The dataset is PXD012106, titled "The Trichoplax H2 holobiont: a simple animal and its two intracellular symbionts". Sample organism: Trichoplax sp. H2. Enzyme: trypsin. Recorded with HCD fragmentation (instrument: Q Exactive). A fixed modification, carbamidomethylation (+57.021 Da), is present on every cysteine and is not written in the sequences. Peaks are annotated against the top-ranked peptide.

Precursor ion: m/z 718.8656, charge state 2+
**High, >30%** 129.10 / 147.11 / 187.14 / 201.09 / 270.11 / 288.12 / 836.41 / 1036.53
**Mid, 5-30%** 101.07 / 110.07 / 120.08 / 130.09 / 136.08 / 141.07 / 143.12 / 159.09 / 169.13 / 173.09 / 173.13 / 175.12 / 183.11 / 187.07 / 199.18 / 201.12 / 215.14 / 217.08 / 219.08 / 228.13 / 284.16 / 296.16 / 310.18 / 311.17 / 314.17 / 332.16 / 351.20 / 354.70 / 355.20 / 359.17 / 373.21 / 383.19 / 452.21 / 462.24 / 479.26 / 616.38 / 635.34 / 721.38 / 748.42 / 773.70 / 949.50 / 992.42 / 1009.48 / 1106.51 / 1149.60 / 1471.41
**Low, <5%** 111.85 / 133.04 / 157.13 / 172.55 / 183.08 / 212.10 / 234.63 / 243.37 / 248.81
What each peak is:
- immonium Q, 101.07
- immonium F, 120.08
- y(1)-H2O+, 129.10
- y(1)-NH3+, 130.09
- y(1)+, 147.11
- int(IS-CO), 173.13
- int(IS-H2O), 183.11
- b(2)+, 187.07
- int(TI-CO), 187.14
- int(IS), 201.12
- int(TI), 215.14
- int(DT), 217.08
- b(3)-H2O+, 270.11
- b(3)+, 288.12
- y(3)+, 351.20
- b(4)-H2O+, 383.19
- y(4)-NH3+, 462.24
- y(4)+, 479.26
- y(6)+, 721.38
- y(7)+, 836.41
- y(8)+, 949.50
- y(9)+, 1036.53
- y(10)+, 1149.60
Call: ADTISIDELQGFK (high)
Mods: none
Elemental formula: C63H101N15O23
Calculated monoisotopic mass: 1435.7195 Da
Precursor error: -2.0 ppm
Matched intensity: 58%
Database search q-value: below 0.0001
From protein: Septin (TRIADDRAFT_63948, B3RY64)
Neutral mass: 1435.717 Da
Order taken from the database: A1-D2, E8-L9, G11-F12